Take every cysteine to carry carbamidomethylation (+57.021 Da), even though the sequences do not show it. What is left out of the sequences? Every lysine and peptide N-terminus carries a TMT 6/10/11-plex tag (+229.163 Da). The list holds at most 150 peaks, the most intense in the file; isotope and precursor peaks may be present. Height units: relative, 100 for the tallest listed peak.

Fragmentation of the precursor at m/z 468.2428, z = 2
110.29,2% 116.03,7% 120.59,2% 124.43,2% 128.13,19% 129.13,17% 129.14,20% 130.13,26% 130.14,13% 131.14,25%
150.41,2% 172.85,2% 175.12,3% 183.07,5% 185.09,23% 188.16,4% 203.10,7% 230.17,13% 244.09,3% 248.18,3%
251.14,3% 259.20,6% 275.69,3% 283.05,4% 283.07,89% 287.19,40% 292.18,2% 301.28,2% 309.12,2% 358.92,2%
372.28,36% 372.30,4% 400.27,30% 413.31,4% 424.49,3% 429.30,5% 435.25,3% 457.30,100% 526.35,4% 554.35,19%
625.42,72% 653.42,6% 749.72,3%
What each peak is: 283.07 -> y_2, 287.19 -> b_1, 400.27 -> b_2, 457.30 -> b_3, 554.35 -> b_4, 653.42 -> b_5, 185.09 -> y_2-98, 259.20 -> a_1, 372.28 -> a_2, 429.30 -> a_3, 526.35 -> a_4, 625.42 -> a_5, 230.17 -> cleaved tag, 128.13 -> reporter, 129.13 -> reporter, 129.14 -> reporter, 130.13 -> reporter, 130.14 -> reporter, 131.14 -> reporter
Proposed peptides: {"GLGPVPS[+79.9663]": "99%"}
Modifications: phosphorylation on S7
Formula: C36[13C]4H68N8[15N]O14P
Share of listed intensity explained: 88%
Bonds covered: 5 of 6
Observed mass: 934.471 Da
Stretches of unproven order: P6-S7

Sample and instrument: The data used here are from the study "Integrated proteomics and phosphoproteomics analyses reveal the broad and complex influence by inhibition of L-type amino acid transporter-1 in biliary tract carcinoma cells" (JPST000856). Organism(s): Homo sapiens. Sample conditions: strain: KKU-213; material: biliary tract cancer cells; extract: IMAC phosphopeptide enrichment. The digest was prepared with trypsin. The data come from Q Exactive.